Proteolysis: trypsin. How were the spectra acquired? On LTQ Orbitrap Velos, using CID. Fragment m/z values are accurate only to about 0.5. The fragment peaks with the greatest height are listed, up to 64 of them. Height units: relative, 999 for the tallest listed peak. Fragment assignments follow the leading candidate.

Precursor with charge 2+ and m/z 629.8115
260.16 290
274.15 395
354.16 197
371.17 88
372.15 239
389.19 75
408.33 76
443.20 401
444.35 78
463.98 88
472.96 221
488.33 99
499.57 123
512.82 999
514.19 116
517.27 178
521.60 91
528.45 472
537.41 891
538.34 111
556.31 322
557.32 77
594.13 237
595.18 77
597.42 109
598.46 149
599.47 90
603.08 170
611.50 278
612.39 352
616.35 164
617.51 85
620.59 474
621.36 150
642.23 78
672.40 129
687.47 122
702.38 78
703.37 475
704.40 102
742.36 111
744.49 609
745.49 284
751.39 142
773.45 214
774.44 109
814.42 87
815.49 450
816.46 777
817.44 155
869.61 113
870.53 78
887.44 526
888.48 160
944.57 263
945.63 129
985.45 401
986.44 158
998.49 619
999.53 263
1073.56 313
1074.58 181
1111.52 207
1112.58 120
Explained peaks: {"y2": 274.15, "b3-H2O": 354.16, "y3-H2O": 371.17, "b3": 372.15, "y3": 389.19, "b4": 443.20, "y9 2+": 512.82, "y4": 517.27, "b5": 556.31, "b5 M+1": 557.32, "parent-H2O 2+": 620.59, "y6": 703.37, "y6 M+1": 704.40, "b7": 742.36, "y7": 816.46, "y7 M+1": 817.44, "y8": 887.44, "y8 M+1": 888.48, "b9": 985.45, "b9 M+1": 986.44}
Candidate: SFHALAN(deam)QDVR - fairly high, 95%
Mods: deamidation on N7; Chemical formula: C54H83N17O18; Monoisotopic mass: 1257.6102 Da; Intensity explained: 41%; Bond coverage: 7 of 10; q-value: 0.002; Precursor neutral mass: 1257.608 Da